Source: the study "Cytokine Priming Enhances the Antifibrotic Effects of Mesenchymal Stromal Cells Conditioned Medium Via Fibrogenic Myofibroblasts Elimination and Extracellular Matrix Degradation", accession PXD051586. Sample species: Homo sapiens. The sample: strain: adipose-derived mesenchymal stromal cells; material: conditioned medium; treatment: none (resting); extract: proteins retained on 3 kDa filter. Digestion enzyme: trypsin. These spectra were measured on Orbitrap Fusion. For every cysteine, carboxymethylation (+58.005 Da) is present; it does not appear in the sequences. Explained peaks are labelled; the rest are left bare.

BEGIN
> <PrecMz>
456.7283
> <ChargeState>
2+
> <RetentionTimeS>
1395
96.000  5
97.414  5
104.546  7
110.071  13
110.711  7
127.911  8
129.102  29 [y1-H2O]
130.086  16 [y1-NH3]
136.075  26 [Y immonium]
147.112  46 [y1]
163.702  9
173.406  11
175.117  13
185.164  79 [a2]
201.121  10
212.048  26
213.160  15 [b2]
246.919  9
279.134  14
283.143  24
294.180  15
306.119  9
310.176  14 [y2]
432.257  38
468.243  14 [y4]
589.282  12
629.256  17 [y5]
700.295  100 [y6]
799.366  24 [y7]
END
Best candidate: IVACASYK
Match confidence: 99%
Formula: C40H65N9O13S
Precursor mass error: -0.2 ppm
Intensity explained: 62%
Bond coverage: 6 of 7
Protein match: Complement C5 (C5, P01031)
Location: 1402-1409